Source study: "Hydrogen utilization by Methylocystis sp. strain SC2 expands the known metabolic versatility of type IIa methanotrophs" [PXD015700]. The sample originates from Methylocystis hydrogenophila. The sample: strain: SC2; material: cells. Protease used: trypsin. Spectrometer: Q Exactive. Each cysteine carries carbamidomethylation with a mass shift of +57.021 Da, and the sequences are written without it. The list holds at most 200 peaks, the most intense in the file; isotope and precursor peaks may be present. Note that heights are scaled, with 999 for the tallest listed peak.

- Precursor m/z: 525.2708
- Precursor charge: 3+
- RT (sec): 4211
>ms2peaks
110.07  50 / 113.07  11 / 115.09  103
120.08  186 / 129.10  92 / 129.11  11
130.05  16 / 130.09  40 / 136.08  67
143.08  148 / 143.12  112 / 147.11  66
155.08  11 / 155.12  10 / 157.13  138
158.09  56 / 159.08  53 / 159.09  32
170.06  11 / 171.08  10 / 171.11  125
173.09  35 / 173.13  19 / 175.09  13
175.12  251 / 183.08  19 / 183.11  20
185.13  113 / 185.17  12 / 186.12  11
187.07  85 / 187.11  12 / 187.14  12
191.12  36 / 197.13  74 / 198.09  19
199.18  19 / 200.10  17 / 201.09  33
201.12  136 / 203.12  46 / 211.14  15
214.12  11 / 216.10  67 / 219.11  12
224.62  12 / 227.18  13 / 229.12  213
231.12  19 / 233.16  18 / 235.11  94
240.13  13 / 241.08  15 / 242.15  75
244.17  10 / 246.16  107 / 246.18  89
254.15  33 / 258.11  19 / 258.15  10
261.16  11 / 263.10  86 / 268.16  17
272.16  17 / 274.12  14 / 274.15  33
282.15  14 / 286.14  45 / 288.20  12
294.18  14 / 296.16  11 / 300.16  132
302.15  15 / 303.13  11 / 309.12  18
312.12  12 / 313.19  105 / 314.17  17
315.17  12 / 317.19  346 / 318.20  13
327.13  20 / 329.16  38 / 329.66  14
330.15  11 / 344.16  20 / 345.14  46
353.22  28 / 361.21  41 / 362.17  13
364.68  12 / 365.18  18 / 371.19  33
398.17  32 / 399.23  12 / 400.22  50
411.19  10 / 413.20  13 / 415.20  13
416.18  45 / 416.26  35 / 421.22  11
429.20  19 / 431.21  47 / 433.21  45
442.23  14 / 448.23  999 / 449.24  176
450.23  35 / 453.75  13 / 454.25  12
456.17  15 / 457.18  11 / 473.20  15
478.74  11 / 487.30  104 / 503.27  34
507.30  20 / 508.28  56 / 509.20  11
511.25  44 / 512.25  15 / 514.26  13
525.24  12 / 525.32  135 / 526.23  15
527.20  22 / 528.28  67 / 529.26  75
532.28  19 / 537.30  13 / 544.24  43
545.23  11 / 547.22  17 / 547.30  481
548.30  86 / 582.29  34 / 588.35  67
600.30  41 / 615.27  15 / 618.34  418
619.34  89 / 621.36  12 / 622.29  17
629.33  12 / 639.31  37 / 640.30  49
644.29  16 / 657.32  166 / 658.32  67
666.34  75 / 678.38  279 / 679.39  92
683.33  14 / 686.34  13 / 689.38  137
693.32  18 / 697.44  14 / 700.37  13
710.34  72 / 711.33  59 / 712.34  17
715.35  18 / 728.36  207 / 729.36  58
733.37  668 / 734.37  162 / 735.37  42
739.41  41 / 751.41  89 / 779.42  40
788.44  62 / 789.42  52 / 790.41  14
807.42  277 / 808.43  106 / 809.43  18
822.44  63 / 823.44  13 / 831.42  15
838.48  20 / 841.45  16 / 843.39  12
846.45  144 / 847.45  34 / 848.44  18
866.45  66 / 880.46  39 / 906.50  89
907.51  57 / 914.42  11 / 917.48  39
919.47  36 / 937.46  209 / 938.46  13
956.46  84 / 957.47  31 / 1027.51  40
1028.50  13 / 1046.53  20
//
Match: LAQSQEALDAVMAAR
Assignment confidence: very high, 99%
Molecular formula: C65H112N20O23S
Monoisotopic mass: 1572.7930 Da
Error: -1.5 ppm
Bond coverage: 13 of 14
Fragment matches: immonium R (129.11), int. AV-CO (143.12), a_2 (157.13), y_1-NH3 (158.09), int. DA-CO (159.08), int. AV (171.11), int. EA-CO (173.09), y_1 (175.12), int. EA-H2O (183.08), b_2 (185.13), int. DA (187.07), int. QS-H2O (198.09), int. AQ (200.10), int. EA (201.09), int. LD-CO (201.12), int. VM-CO (203.12), int. QS (216.10), y_4++ (224.62), int. LD (229.12), int. VM (231.12), y_2 (246.16), int. QE (258.11), int. MAA (274.12), y_5++ (274.15), int. DAV (286.14), b_3-NH3 (296.16), int. ALD (300.16), int. AVM (302.15), b_3 (313.19), int. EAL (314.17), y_3 (317.19), y_3 isotope (318.20), int. SQE-H2O (327.13), int. QSQ (344.16), int. SQE (345.14), int. LDAV (399.23), b_4 (400.22), int. AQSQ (415.20), int. SQEA (416.18), y_4-NH3 (431.21), int. QEAL (442.23), y_4 (448.23), y_4 isotope (449.24), int. QSQE (473.20), b_5-NH3 (511.25), b_5 (528.28), y_5 (547.30), y_5 isotope (548.30), y_6 (618.34), y_6 isotope (619.34), a_6 (629.33), b_6-H2O (639.31), b_6 (657.32), b_6 isotope (658.32), y_13-H2O++ (686.34), a_7 (700.37), b_7-H2O (710.34), b_7-NH3 (711.33), y_7-H2O (715.35), b_7 (728.36), b_7 isotope (729.36), y_7 (733.37), y_7 isotope (734.37), y_7 2nd isotope (735.37), b_8 (841.45), y_8 (846.45), y_8 isotope (847.45), y_9 (917.48), b_9 (956.46), b_9 isotope (957.47), b_10 (1027.51), y_10 (1046.53)
Apparently also in the isolation window: AAVEGLFDVK [z=2] - b_2 (143.08), y_1 (147.11), b_3 (242.15), y_2 (246.18), y_3 (361.21), b_4 (371.19), y_4 (508.28), y_5 (621.36), y_6 (678.38), y_7 (807.42), y_8 (906.50)